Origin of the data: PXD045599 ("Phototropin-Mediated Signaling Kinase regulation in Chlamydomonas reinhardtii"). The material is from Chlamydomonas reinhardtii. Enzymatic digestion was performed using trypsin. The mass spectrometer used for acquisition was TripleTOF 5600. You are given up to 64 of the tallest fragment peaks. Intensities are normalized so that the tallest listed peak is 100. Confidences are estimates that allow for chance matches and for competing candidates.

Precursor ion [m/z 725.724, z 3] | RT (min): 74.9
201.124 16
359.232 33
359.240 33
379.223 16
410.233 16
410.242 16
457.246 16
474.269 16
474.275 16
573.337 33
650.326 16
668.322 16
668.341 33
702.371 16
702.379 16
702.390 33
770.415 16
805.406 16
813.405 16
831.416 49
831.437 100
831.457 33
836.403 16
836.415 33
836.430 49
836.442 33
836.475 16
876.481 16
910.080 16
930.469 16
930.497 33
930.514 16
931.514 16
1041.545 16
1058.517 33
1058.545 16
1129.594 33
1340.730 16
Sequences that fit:
1. AVAPSNGAPAPLAQVEEVDIAR: highly likely, 90%
Mods: none | Monoisotopic mass: 2174.1331 Da | From protein: Low-CO2 inducible protein LCIC (LciC, Q75NZ1) | Residues: 51-72 | Taxon: Chlamydomonas reinhardtii | Neutral mass: 2174.150 Da
Annotated peaks: 359.240 y3, 474.269 y4, 573.337 y5, 702.379 y6, 831.416 y7, 930.497 y8, 1058.545 y9, 1129.594 y10, 668.341 b8, 836.430 b10, 457.246 y4-NH3, 813.405 y7-H2O, 650.326 b8-H2O, 410.242 internal PLAQ